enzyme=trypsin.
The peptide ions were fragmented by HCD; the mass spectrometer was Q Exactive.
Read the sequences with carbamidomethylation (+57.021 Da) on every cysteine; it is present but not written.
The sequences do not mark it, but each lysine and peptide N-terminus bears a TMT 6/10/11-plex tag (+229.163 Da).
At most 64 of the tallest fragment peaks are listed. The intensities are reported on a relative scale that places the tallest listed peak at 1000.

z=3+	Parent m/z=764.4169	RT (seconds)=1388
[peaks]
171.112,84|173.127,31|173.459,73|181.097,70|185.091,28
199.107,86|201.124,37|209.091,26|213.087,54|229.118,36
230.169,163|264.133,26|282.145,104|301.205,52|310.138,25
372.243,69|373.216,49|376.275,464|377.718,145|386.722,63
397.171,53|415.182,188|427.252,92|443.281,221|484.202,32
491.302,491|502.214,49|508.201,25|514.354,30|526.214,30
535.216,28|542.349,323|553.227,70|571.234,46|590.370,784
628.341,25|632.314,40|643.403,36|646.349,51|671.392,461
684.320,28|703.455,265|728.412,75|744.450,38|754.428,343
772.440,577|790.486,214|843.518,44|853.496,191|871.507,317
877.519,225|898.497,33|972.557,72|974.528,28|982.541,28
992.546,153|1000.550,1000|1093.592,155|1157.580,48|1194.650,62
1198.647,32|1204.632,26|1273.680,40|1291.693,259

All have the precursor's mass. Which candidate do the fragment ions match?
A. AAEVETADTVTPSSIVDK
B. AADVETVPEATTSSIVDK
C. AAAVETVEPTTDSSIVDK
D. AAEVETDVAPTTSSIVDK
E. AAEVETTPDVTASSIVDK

C.

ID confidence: near certain
Explained peaks: 171.112 is internal AV, 173.127 is internal TV-CO, 181.097 is internal PT-H2O, 199.107 is internal PT, 201.124 is internal TV, 229.118 is internal VE, 230.169 is cleaved tag, 301.205 is b1, 372.243 is b2, 376.275 is y1, 415.182 is internal PTTD, 443.281 is b3, 491.302 is y2, 502.214 is internal PTTDS, 514.354 is a4, 542.349 is b4, 590.370 is y3, 646.349 is y10++, 671.392 is b5, 703.455 is y4, 754.428 is b6-H2O, 772.440 is b6, 790.486 is y5, 843.518 is a7, 853.496 is b7-H2O, 871.507 is b7, 877.519 is y6, 972.557 is a8, 974.528 is y7-H2O, 982.541 is b8-H2O, 992.546 is y7, 1000.550 is b8, 1093.592 is y8, 1194.650 is y9, 1198.647 is b10, 1273.680 is y10-H2O, 1291.693 is y10